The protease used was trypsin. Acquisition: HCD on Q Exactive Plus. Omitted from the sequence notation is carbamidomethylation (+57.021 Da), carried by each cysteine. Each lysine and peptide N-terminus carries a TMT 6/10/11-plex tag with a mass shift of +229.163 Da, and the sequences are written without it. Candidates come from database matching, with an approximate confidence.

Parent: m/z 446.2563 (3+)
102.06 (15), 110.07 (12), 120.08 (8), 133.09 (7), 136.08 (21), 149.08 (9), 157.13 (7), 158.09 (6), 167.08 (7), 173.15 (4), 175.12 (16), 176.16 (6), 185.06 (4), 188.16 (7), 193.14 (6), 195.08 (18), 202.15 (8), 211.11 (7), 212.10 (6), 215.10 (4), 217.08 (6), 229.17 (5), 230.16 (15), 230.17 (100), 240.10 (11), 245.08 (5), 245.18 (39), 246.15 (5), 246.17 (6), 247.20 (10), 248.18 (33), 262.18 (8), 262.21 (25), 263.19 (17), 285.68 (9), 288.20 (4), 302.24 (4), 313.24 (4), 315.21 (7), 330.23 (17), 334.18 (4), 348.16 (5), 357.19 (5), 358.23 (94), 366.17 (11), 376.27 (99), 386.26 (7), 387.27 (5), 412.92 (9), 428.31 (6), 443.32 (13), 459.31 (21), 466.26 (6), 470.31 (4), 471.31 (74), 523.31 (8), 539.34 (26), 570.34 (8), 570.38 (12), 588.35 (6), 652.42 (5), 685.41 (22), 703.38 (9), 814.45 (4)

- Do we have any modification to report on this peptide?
  Yes, the peptide bears oxidation on M6.

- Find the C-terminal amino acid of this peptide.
  Lysine (K).

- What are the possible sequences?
  QLVDEM[Oxidation]K 99%

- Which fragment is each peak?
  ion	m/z
Imm-E	102.06
cleaved tag	230.17
a1	330.23
b1	358.23
y1	376.27
a2	443.32
y2-CH4SO	459.31
b2	471.31
y2	523.31
b3	570.38
y3-CH4SO	588.35
b4	685.41
y4-CH4SO	703.38
b5	814.45

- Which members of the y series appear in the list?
  y1 and y2.

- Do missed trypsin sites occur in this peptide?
  There are none.